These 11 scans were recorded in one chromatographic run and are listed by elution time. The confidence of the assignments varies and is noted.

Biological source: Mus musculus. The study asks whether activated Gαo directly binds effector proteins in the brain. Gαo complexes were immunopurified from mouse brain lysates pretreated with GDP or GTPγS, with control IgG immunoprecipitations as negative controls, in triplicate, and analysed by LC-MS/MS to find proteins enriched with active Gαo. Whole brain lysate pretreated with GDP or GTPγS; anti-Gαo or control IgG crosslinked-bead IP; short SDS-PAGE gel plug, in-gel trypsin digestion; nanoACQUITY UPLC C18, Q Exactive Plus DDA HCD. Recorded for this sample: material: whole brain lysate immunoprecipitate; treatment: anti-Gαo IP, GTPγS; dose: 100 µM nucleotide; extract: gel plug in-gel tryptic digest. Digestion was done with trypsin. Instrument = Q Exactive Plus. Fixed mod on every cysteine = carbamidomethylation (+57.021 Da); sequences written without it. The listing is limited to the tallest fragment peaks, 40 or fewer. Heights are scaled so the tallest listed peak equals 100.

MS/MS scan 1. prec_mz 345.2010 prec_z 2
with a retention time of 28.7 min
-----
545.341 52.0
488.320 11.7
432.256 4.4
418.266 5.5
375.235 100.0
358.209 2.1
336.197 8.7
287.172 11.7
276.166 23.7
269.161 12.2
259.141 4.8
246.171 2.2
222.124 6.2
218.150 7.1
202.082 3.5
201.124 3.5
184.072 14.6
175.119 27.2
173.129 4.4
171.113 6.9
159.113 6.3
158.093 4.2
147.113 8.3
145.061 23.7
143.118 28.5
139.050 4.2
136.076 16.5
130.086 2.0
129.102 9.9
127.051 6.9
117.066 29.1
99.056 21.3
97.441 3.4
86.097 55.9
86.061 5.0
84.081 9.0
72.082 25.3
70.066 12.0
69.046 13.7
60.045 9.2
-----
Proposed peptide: GSGIVTR
Reliability: 99%
Bonds covered: 5 of 6 | Neutral mass: 688.387 Da
Annotation:
-----
545.341 52.0 y5
488.320 11.7 y4
432.256 4.4 ?
418.266 5.5 ?
375.235 100.0 y3
358.209 2.1 y3-NH3
336.197 8.7 parent-H2O 2+
287.172 11.7 ?
276.166 23.7 y2
269.161 12.2 ?
259.141 4.8 y2-NH3
246.171 2.2 ?
222.124 6.2 ?
218.150 7.1 ?
202.082 3.5 b3
201.124 3.5 internal VT
184.072 14.6 b3-H2O
175.119 27.2 y1
173.129 4.4 internal VT-CO
171.113 6.9 internal GI
159.113 6.3 ?
158.093 4.2 y1-NH3
147.113 8.3 ?
145.061 23.7 b2
143.118 28.5 internal GI-CO
139.050 4.2 ?
136.076 16.5 ?
130.086 2.0 ?
129.102 9.9 ?
127.051 6.9 b2-H2O
117.066 29.1 a2
99.056 21.3 ?
97.441 3.4 ?
86.097 55.9 imm(L/I)
86.061 5.0 ?
84.081 9.0 ?
72.082 25.3 imm(V)
70.066 12.0 ?
69.046 13.7 ?
60.045 9.2 imm(S)
-----

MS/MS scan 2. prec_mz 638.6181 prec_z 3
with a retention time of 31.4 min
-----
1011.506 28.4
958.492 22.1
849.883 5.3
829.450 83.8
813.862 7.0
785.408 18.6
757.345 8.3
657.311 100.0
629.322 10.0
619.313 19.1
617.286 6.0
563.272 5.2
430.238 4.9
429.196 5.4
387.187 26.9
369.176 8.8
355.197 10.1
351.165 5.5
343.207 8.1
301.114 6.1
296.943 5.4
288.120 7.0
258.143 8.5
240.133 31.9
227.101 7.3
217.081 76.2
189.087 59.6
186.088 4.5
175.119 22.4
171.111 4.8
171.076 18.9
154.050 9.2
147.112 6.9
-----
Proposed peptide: SEANSNGENPEKPGCPAR
Reliability: 90%
Bonds covered: 8 of 17 | Protein match: G protein-regulated inducer of neurite outgrowth 3 (Gprin3, Q8BWS5) | Protein positions: 156-173 | Neutral mass: 1912.832 Da
Annotation:
-----
1011.506 28.4 y9
958.492 22.1 ?
849.883 5.3 ?
829.450 83.8 ?
813.862 7.0 y15 2+
785.408 18.6 y7
757.345 8.3 ?
657.311 100.0 y6
629.322 10.0 ?
619.313 19.1 ?
617.286 6.0 ?
563.272 5.2 y10 2+
430.238 4.9 ?
429.196 5.4 ?
387.187 26.9 ?
369.176 8.8 ?
355.197 10.1 internal PEK
351.165 5.5 ?
343.207 8.1 y3
301.114 6.1 internal NGE
296.943 5.4 ?
288.120 7.0 b3
258.143 8.5 internal EK
240.133 31.9 internal EK-H2O
227.101 7.3 internal PE
217.081 76.2 b2
189.087 59.6 a2
186.088 4.5 internal AN
175.119 22.4 y1
171.111 4.8 ?
171.076 18.9 ?
154.050 9.2 ?
147.112 6.9 ?
-----

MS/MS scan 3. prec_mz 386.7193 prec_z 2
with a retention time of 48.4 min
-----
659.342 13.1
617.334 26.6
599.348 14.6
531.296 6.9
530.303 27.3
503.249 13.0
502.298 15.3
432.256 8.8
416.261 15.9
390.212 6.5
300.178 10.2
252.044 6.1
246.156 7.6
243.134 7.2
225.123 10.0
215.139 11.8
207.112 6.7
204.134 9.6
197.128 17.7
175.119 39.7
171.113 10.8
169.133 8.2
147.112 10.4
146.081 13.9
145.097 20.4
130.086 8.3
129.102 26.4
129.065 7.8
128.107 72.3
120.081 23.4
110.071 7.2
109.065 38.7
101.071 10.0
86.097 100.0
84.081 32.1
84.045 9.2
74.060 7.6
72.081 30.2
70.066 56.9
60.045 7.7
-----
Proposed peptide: AVAVEGAR
Reliability: 50%
Other possibilities: GLGELQR [20%]; anything else [30%]
The evidence is split between these peptides.
Neutral mass: 771.424 Da
Annotation under the best match:
-----
659.342 13.1 ?
617.334 26.6 ?
599.348 14.6 ?
531.296 6.9 y5
530.303 27.3 ?
503.249 13.0 ?
502.298 15.3 ?
432.256 8.8 ?
416.261 15.9 ?
390.212 6.5 ?
300.178 10.2 ?
252.044 6.1 ?
246.156 7.6 y2
243.134 7.2 ?
225.123 10.0 ?
215.139 11.8 ?
207.112 6.7 ?
204.134 9.6 ?
197.128 17.7 ?
175.119 39.7 y1
171.113 10.8 b2
169.133 8.2 ?
147.112 10.4 ?
146.081 13.9 ?
145.097 20.4 ?
130.086 8.3 ?
129.102 26.4 ?
129.065 7.8 ?
128.107 72.3 ?
120.081 23.4 ?
110.071 7.2 ?
109.065 38.7 ?
101.071 10.0 ?
86.097 100.0 ?
84.081 32.1 ?
84.045 9.2 imm(E-H2O)
74.060 7.6 ?
72.081 30.2 imm(V)
70.066 56.9 ?
60.045 7.7 ?
-----

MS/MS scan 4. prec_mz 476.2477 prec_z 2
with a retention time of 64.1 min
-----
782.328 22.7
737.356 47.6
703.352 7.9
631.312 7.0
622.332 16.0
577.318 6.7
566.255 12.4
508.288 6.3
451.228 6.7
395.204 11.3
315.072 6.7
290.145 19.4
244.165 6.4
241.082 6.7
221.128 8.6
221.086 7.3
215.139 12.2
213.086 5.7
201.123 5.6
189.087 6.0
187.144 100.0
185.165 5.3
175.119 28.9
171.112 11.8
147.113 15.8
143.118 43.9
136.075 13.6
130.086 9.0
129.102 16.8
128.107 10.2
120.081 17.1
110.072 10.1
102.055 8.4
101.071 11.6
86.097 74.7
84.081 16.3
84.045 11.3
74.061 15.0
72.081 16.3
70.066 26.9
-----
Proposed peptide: TLDNLGYR
Reliability: 99%
Bonds covered: 5 of 7 | Protein match: Gamma-adducin (Add3, Q9QYB5) | Protein positions: 377-384 | Neutral mass: 950.481 Da
Annotation:
-----
782.328 22.7 ?
737.356 47.6 y6
703.352 7.9 ?
631.312 7.0 ?
622.332 16.0 y5
577.318 6.7 ?
566.255 12.4 ?
508.288 6.3 y4
451.228 6.7 ?
395.204 11.3 y3
315.072 6.7 ?
290.145 19.4 ?
244.165 6.4 ?
241.082 6.7 ?
221.128 8.6 ?
221.086 7.3 ?
215.139 12.2 b2
213.086 5.7 ?
201.123 5.6 ?
189.087 6.0 ?
187.144 100.0 a2
185.165 5.3 ?
175.119 28.9 y1
171.112 11.8 internal LG
147.113 15.8 ?
143.118 43.9 internal LG-CO
136.075 13.6 imm(Y)
130.086 9.0 ?
129.102 16.8 ?
128.107 10.2 ?
120.081 17.1 ?
110.072 10.1 ?
102.055 8.4 ?
101.071 11.6 ?
86.097 74.7 imm(L/I)
84.081 16.3 ?
84.045 11.3 ?
74.061 15.0 a1
72.081 16.3 ?
70.066 26.9 ?
-----

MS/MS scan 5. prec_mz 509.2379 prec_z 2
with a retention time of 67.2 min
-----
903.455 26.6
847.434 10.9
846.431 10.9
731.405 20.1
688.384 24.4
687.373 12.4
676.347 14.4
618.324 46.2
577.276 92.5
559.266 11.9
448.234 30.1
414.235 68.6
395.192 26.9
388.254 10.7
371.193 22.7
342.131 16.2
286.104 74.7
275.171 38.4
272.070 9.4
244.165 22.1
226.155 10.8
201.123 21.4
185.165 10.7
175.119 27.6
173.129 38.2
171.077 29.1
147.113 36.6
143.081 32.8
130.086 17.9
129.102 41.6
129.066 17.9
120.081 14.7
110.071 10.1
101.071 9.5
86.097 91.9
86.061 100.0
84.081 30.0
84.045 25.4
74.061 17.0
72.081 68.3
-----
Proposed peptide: (pyro)-QETVECLR
Reliability: 99%
Bonds covered: 4 of 7 | Protein match: Calcium/calmodulin-dependent protein kinase type II subunit gamma (Camk2g, Q923T9) | Protein positions: 285-292 | Neutral mass: 1016.461 Da
Annotation:
-----
903.455 26.6 ?
847.434 10.9 ?
846.431 10.9 ?
731.405 20.1 ?
688.384 24.4 ?
687.373 12.4 ?
676.347 14.4 y5
618.324 46.2 ?
577.276 92.5 y4
559.266 11.9 y4-H2O
448.234 30.1 y3
414.235 68.6 ?
395.192 26.9 ?
388.254 10.7 ?
371.193 22.7 ?
342.131 16.2 b3
286.104 74.7 ?
275.171 38.4 ?
272.070 9.4 ?
244.165 22.1 ?
226.155 10.8 ?
201.123 21.4 ?
185.165 10.7 ?
175.119 27.6 y1
173.129 38.2 ?
171.077 29.1 ?
147.113 36.6 ?
143.081 32.8 ?
130.086 17.9 ?
129.102 41.6 ?
129.066 17.9 ?
120.081 14.7 ?
110.071 10.1 ?
101.071 9.5 imm(Q)
86.097 91.9 imm(L/I)
86.061 100.0 ?
84.081 30.0 ?
84.045 25.4 a1
74.061 17.0 imm(T)
72.081 68.3 imm(V)
-----

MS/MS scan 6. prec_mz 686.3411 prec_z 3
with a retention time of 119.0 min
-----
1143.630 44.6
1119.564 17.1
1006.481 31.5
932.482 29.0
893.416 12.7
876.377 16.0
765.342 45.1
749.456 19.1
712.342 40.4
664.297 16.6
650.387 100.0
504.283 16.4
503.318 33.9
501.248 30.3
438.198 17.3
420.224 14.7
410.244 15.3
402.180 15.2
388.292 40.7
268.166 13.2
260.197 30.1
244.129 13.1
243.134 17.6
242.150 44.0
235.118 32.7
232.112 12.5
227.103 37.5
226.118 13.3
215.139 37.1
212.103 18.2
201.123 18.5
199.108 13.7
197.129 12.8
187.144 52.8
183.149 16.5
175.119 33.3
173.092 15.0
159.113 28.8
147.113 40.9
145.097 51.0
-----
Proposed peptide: LQCVPNPELLQTEDCLK
Reliability: 99%
Bonds covered: 11 of 16 | Protein match: Protein VAC14 homolog (Vac14, Q80WQ2) | Protein positions: 717-733 | Neutral mass: 2056.001 Da
Annotation:
-----
1143.630 44.6 ?
1119.564 17.1 y9
1006.481 31.5 y8
932.482 29.0 ?
893.416 12.7 ?
876.377 16.0 y7-NH3
765.342 45.1 y6
749.456 19.1 ?
712.342 40.4 b6
664.297 16.6 y5
650.387 100.0 ?
504.283 16.4 ?
503.318 33.9 ?
501.248 30.3 b4
438.198 17.3 y7-H2O 2+
420.224 14.7 y3
410.244 15.3 ?
402.180 15.2 b3
388.292 40.7 ?
268.166 13.2 ?
260.197 30.1 y2
244.129 13.1 ?
243.134 17.6 ?
242.150 44.0 b2
235.118 32.7 ?
232.112 12.5 ?
227.103 37.5 ?
226.118 13.3 ?
215.139 37.1 ?
212.103 18.2 ?
201.123 18.5 ?
199.108 13.7 ?
197.129 12.8 ?
187.144 52.8 ?
183.149 16.5 ?
175.119 33.3 ?
173.092 15.0 ?
159.113 28.8 ?
147.113 40.9 y1
145.097 51.0 ?
-----

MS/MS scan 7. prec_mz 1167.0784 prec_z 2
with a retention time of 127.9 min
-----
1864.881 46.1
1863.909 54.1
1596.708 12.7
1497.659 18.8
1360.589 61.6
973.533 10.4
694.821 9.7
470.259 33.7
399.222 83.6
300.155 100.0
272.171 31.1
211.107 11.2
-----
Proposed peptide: (ac)-SVAVAPVAVHPDSMLSEAEEPR
Reliability: 90%
Bonds covered: 6 of 21 | Protein match: Tumor necrosis factor alpha-induced protein 8 (Tnfaip8, D3Z325) | Protein positions: 2-23 | Neutral mass: 2332.142 Da
Annotation:
-----
1864.881 46.1 ?
1863.909 54.1 ?
1596.708 12.7 ?
1497.659 18.8 y13
1360.589 61.6 y12
973.533 10.4 b10
694.821 9.7 ?
470.259 33.7 b5
399.222 83.6 b4
300.155 100.0 b3
272.171 31.1 y2
211.107 11.2 b2-H2O
-----

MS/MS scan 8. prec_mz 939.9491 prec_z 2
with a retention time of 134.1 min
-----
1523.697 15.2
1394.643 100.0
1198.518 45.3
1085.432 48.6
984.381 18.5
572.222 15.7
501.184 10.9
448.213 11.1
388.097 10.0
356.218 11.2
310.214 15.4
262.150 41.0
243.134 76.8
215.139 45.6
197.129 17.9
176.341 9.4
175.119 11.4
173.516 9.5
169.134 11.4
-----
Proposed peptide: ELIEPVLTCFNDADSR
Reliability: 99%
Bonds covered: 9 of 15 | Protein match: Protein VAC14 homolog (Vac14, Q80WQ2) | Protein positions: 93-108 | Neutral mass: 1877.884 Da
Annotation:
-----
1523.697 15.2 y13
1394.643 100.0 y12
1198.518 45.3 y10
1085.432 48.6 y9
984.381 18.5 y8
572.222 15.7 ?
501.184 10.9 ?
448.213 11.1 y4
388.097 10.0 ?
356.218 11.2 b3
310.214 15.4 internal PVL
262.150 41.0 y2
243.134 76.8 b2
215.139 45.6 a2
197.129 17.9 internal PV
176.341 9.4 ?
175.119 11.4 y1
173.516 9.5 ?
169.134 11.4 internal PV-CO
-----

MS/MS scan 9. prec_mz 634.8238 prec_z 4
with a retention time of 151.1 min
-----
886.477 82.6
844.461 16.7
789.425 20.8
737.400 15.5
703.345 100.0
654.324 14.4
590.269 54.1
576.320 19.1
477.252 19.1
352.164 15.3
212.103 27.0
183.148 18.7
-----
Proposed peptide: THHDVIPISCLTEFPNVVQMAK
Reliability: 90%
Bonds covered: 6 of 21 | Protein match: Rap1 GTPase-activating protein 1 (Rap1gap, A2ALS5) | Protein positions: 137-158 | Neutral mass: 2535.266 Da
Annotation:
-----
886.477 82.6 y8
844.461 16.7 ?
789.425 20.8 y7
737.400 15.5 ?
703.345 100.0 b6
654.324 14.4 b17 3+
590.269 54.1 b5
576.320 19.1 y5
477.252 19.1 y4
352.164 15.3 internal HDV
212.103 27.0 internal PN
183.148 18.7 ?
-----

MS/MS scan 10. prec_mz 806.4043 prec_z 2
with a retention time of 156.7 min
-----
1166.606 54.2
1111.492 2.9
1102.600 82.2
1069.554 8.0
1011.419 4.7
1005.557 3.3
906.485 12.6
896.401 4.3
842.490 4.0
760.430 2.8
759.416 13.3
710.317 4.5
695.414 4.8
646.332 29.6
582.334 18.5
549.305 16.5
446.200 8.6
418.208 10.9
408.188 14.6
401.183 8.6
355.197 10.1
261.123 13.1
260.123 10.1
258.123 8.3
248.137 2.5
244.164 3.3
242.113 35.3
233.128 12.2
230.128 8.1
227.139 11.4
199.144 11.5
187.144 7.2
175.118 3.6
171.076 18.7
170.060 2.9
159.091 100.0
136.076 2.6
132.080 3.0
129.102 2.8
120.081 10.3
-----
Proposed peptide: STAWPYFLPM(ox)LNR
Reliability: 99%
Bonds covered: 7 of 12 | Protein match: V-type proton ATPase subunit H (Atp6v1h, Q8BVE3) | Protein positions: 120-132 | Neutral mass: 1610.794 Da
Annotation:
-----
1166.606 54.2 y9
1111.492 2.9 ?
1102.600 82.2 y9-CH4SO
1069.554 8.0 y8
1011.419 4.7 ?
1005.557 3.3 ?
906.485 12.6 y7
896.401 4.3 ?
842.490 4.0 y7-CH4SO
760.430 2.8 ?
759.416 13.3 y6
710.317 4.5 ?
695.414 4.8 y6-CH4SO
646.332 29.6 y5
582.334 18.5 y5-CH4SO
549.305 16.5 ?
446.200 8.6 b4
418.208 10.9 a4
408.188 14.6 internal PYF
401.183 8.6 ?
355.197 10.1 ?
261.123 13.1 internal PY
260.123 10.1 b3
258.123 8.3 internal AW
248.137 2.5 ?
244.164 3.3 ?
242.113 35.3 b3-H2O
233.128 12.2 internal PY-CO
230.128 8.1 internal AW-CO
227.139 11.4 ?
199.144 11.5 ?
187.144 7.2 ?
175.118 3.6 y1
171.076 18.7 b2-H2O
170.060 2.9 ?
159.091 100.0 imm(W)
136.076 2.6 imm(Y)
132.080 3.0 ?
129.102 2.8 ?
120.081 10.3 imm(F)
-----

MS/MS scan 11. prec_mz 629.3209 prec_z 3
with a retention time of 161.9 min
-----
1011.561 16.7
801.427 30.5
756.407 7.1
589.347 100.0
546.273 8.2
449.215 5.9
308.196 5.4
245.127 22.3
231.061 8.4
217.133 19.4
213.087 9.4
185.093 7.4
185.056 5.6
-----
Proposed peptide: DDVPFFGPPLPDPAVFR
Reliability: 90%
Bonds covered: 4 of 16 | Protein match: Rap1 GTPase-activating protein 1 (Rap1gap, A2ALS5) | Protein positions: 340-356 | Neutral mass: 1884.941 Da
Annotation:
-----
1011.561 16.7 y9
801.427 30.5 y7
756.407 7.1 ?
589.347 100.0 y5
546.273 8.2 internal PFFGP
449.215 5.9 internal PFFG
308.196 5.4 internal PPL
245.127 22.3 internal PF
231.061 8.4 b2
217.133 19.4 internal PF-CO
213.087 9.4 internal PD
185.093 7.4 internal PD-CO
185.056 5.6 ?
-----